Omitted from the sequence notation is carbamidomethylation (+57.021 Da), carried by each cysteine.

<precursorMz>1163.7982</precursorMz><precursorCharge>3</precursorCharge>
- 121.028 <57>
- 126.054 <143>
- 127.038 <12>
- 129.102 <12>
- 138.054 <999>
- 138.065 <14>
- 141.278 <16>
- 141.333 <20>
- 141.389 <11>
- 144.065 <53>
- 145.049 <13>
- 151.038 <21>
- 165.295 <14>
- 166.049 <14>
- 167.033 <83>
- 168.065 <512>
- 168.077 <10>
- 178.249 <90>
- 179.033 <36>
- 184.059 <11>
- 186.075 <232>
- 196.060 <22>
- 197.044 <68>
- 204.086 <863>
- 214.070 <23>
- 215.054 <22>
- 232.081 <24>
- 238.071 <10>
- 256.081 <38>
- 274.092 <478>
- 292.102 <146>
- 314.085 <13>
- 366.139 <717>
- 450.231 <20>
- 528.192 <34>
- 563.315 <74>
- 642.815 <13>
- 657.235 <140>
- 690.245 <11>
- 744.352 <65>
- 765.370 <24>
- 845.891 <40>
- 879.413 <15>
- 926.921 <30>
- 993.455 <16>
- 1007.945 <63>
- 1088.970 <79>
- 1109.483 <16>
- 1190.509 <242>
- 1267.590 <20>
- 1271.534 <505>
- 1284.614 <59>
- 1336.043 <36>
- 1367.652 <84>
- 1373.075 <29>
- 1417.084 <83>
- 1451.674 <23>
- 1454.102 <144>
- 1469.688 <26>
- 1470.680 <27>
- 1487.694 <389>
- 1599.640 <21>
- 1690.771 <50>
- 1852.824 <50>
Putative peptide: YKN[Glycan:HexNAc4Hex5NeuAc2]NSDISSTR
ID confidence: 90%
Molecular formula: C136H221N23O82
Theoretical neutral mass: 3488.3830 Da
Precursor error: -2.9 ppm
Explained intensity: 71%
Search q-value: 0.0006
From protein: Immunoglobulin heavy constant mu (IGHM, P01871)
Precursor neutral mass: 3488.373 Da
Residues the ladder does not order: Y1-K2, S5-D6, S8-R11
Fragment assignments: 450.231 y4 | 563.315 y5 +I | 765.370 y7 +SD | 879.413 y8 +N | 993.455 y9 +N | 138.054 oxonium HexNAc fragment | 144.065 oxonium HexNAc fragment | 168.065 oxonium HexNAc-2H2O | 186.075 oxonium HexNAc-H2O | 204.086 oxonium HexNAc | 274.092 oxonium NeuAc-H2O | 292.102 oxonium NeuAc | 366.139 oxonium HexHexNAc | 528.192 oxonium Hex2HexNAc | 642.815 Y0++ | 657.235 oxonium HexHexNAcNeuAc | 744.352 Y1++ | 845.891 Y2++ | 926.921 Y3++ | 1007.945 Y4++ | 1088.970 Y5++ | 1284.614 Y0 | 1487.694 Y1 | 1690.771 Y2 | 1852.824 Y3

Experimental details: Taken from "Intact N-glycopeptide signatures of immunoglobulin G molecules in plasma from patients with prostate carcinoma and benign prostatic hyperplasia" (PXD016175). Sample organism: Homo sapiens. Conditions of this sample: material: blood plasma, purified IgG; clinical group: benign prostatic hyperplasia; extract: HILIC N-glycopeptide enrichment. Enzymatic digestion was performed using trypsin. MS2 spectra: HCD, acquired on Orbitrap Fusion Lumos.